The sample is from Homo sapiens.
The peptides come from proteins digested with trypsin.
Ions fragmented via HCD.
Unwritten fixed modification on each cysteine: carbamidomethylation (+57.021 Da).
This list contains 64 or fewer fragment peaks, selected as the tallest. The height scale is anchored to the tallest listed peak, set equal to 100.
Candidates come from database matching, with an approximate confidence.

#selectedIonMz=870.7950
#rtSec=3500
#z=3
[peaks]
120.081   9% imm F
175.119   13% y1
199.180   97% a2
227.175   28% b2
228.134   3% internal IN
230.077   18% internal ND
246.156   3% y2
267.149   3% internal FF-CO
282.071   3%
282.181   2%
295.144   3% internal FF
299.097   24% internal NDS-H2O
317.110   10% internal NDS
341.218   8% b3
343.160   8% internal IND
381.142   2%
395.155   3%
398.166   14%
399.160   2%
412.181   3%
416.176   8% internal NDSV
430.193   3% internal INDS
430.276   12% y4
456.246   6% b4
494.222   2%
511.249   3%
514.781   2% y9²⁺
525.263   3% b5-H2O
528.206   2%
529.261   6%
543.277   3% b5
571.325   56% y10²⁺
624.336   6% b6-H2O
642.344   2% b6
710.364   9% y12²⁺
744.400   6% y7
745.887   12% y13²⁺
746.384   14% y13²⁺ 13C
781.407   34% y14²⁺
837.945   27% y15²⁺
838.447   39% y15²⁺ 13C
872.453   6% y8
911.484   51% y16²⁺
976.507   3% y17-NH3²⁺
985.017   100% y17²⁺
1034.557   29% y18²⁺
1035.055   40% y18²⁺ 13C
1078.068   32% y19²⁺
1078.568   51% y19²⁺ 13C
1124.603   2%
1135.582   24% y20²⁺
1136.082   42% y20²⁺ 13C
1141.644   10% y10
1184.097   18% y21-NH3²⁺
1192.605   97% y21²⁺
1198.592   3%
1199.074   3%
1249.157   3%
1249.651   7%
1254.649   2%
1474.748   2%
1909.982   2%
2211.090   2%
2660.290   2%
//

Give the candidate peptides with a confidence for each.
{"LINDSVFFLAAYDLRQGQEALAR": 0.99}